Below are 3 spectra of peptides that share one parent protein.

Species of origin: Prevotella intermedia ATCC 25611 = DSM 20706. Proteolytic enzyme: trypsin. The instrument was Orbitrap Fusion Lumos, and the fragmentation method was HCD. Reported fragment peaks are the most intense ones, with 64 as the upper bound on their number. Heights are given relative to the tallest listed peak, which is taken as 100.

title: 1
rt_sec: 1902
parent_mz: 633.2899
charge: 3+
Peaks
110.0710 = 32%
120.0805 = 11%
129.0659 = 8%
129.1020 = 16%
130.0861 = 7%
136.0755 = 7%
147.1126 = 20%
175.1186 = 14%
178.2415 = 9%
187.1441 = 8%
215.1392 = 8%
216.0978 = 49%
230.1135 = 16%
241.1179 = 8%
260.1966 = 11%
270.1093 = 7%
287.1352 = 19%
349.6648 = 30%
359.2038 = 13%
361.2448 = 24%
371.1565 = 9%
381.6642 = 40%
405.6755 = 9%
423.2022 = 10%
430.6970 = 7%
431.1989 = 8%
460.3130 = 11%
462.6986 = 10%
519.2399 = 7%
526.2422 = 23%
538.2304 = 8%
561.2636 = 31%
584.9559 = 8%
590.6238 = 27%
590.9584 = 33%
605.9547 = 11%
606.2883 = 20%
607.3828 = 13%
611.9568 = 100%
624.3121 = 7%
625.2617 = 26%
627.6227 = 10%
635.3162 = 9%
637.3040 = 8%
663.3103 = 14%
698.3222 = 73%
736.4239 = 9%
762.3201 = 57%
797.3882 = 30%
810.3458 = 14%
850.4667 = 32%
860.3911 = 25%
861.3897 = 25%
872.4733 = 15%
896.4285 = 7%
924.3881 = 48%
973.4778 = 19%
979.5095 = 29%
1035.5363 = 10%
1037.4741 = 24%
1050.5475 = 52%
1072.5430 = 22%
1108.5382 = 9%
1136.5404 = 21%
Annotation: 611.9568 (p-CH4SO^3+), 698.3222 (y(6)-CH4SO), 762.3201 (y(6)), 924.3881 (b(7)), 381.6642 (y(6)^2+), 110.0710 (immonium H), 561.2636 (y(5)-CH4SO), 797.3882 (y(7)-CH4SO), 349.6648 (y(6)-CH4SO^2+), 625.2617 (y(5)), 861.3897 (y(7)), 860.3911 (b(7)-CH4SO), 1037.4741 (b(8)), 1072.5430 (b(9)-CH4SO), 1136.5404 (b(9)), 973.4778 (b(8)-CH4SO), 810.3458 (b(6)), 175.1186 (y(1)), 663.3103 (b(5)), 359.2038 (a(3)), 120.0805 (immonium F), 423.2022 (y(3)), 462.6986 (b(7)^2+), 635.3162 (a(5)), 405.6755 (b(6)^2+), 538.2304 (y(4)), 431.1989 (y(7)^2+), 637.3040 (b(10)^2+), 519.2399 (b(8)^2+)
Candidate: TREEFM[Oxidation]NLVHSDTM[Oxidation]R
Confidence in the match: confident, 99%
Probable second peptide in the scan: TNAENEFVTIK (2+), giving 147.1126 (y(1)), 216.0978 (b(2)), 260.1966 (y(2)), 287.1352 (b(3)), 361.2448 (y(3)), 460.3130 (y(4)), 607.3828 (y(5)), 736.4239 (y(6)), 850.4667 (y(7)), 979.5095 (y(8)), 1050.5475 (y(9))

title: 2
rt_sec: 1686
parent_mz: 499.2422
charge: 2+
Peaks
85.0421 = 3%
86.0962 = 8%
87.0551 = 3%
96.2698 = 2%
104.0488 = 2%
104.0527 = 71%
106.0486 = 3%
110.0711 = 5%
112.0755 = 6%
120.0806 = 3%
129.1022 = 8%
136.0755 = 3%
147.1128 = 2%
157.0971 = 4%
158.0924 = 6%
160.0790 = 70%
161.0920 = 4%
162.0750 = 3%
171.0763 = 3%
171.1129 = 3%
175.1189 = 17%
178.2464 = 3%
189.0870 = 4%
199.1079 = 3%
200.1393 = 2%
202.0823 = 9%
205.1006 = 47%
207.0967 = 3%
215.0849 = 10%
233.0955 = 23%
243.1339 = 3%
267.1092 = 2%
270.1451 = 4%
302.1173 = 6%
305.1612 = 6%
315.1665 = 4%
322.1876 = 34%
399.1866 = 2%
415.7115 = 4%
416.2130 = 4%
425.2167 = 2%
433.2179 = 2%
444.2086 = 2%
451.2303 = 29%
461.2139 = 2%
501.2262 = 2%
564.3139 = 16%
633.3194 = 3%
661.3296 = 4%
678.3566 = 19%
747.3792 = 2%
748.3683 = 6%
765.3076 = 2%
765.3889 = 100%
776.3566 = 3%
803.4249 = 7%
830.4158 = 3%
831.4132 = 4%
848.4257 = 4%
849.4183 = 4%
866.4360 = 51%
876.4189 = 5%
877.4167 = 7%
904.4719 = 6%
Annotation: 765.3889 (y(6)), 104.0527 (immonium M), 866.4360 (y(7)), 205.1006 (a(2)), 322.1876 (y(2)), 451.2303 (y(3)), 233.0955 (b(2)), 678.3566 (y(5)), 175.1189 (y(1)), 564.3139 (y(4)), 215.0849 (b(2)-H2O), 202.0823 (SN internal), 86.0962 (immonium L/I), 748.3683 (y(6)-NH3), 302.1173 (b(3)-H2O), 305.1612 (y(2)-NH3), 158.0924 (y(1)-NH3), 416.2130 (TSNI internal), 661.3296 (y(5)-NH3), 315.1665 (SNI internal), 161.0920 (TS-CO internal), 848.4257 (y(7)-H2O), 189.0870 (TS internal), 87.0551 (immonium N), 171.0763 (TS-H2O internal), 120.0806 (immonium F), 243.1339 (IE internal), 747.3792 (y(6)-H2O), 444.2086 (SNIE internal), 433.2179 (y(3)-H2O)
Candidate: MTSNIEFR
Confidence in the match: confident, 99%

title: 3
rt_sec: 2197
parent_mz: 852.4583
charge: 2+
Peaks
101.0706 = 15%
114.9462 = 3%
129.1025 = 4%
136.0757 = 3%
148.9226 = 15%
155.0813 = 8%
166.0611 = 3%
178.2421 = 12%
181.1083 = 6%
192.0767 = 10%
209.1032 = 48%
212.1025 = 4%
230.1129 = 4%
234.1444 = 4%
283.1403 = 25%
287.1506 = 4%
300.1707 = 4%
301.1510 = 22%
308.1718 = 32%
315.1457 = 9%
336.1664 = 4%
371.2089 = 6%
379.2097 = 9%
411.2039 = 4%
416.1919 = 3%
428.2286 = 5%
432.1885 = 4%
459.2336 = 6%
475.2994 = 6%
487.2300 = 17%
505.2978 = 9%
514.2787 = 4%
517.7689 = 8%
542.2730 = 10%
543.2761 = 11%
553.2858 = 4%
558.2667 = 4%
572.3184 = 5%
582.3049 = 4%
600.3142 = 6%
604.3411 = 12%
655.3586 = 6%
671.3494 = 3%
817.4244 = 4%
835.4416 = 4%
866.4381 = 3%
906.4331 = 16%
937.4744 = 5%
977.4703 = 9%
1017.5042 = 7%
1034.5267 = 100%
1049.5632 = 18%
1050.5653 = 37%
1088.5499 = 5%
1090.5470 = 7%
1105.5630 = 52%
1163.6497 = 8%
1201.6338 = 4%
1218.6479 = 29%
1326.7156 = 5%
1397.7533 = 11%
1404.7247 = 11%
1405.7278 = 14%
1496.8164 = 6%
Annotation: 209.1032 (b(2)), 308.1718 (b(3)), 1049.5632 (y(10)), 542.2730 (b(5)), 379.2097 (b(4)), 505.2978 (y(5)), 600.3142 (b(11)^2+), 181.1083 (a(2)), 655.3586 (b(6)), 432.1885 (PNGY internal), 514.2787 (a(5)), 234.1444 (y(2)), 129.1025 (y(1)-H2O), 136.0757 (immonium Y)
Candidate: AHVAYIPNGYITGLSK
Confidence in the match: confident, 99%
Probable second peptide in the scan: ATQWLAPAFDEATRK (2+), giving 301.1510 (b(3)), 475.2994 (y(4)), 487.2300 (b(4)), 604.3411 (y(5)), 671.3494 (b(6)), 866.4381 (y(7)), 937.4744 (y(8)), 1034.5267 (y(9)), 1105.5630 (y(10)), 1218.6479 (y(11)), 1404.7247 (y(12))

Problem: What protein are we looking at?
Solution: GTP cyclohydrolase 1 (folE, A0A0T7ANB3).

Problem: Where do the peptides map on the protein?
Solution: MTSNIEFR (1-8), AHVAYIPNGYITGLSK (95-110), TREEFMNLVHSDTMR (182-196).

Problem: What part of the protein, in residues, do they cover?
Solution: Coverage 20% (39/197 residues).